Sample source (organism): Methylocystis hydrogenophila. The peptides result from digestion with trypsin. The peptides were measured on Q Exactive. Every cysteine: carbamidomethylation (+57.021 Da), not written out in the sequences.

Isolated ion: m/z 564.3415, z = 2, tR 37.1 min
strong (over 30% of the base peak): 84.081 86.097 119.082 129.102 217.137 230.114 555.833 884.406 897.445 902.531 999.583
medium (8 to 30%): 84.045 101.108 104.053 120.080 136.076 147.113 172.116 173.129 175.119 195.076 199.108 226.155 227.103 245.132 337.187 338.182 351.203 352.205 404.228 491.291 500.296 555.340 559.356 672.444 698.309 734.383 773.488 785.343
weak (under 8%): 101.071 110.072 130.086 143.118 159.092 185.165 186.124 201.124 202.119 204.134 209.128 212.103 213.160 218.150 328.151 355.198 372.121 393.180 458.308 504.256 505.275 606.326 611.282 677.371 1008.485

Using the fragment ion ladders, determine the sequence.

The neutral mass calculated from the precursor m/z 564.3415 and charge 2+ is 1126.668 Da.

Take water plus a proton (19.018) as the start and read the y series from the C-terminus:
y1 175.119: +156.101 = R
y? 458.308: +283.189 = an unassigned stretch
y? 559.356: +101.048 = T
y? 672.444: +113.088 = L/I
y? 773.488: +101.044 = T
y? 902.531: +129.043 = E
y? 999.583: +97.052 = P
The last y ion falls 128.09 short of MH+, which corresponds to K

Beginning at a proton (1.007), read the b ions from the N-terminus:
b2 226.155: +225.148 = tentatively K + P, order unknown
b3 355.198: +129.043 = E

That gives KPETLT(283.189 Da)R; these steps do not settle the rest. I and L are not distinguished.

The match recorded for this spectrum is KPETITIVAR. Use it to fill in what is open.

283.189: IVA, 283.190 by calculation
Total: 1126.671 Da calculated, 1126.668 Da from the precursor.

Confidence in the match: confident, 99%
Identified fragments: 84.045 imm. E-18, 84.081 imm. K-17, 86.097 imm. L/I, 101.108 a1, 175.119 y1, 209.128 b2-17, 226.155 b2, 328.151 PET internal, 337.187 b3-18, 355.198 b3, 458.308 y4, 491.291 y9-18^2, 500.296 y9^2, 555.340 prec-18^2, 555.833 prec-17^2, 559.356 y5, 672.444 y6, 773.488 y7, 902.531 y8, 999.583 y9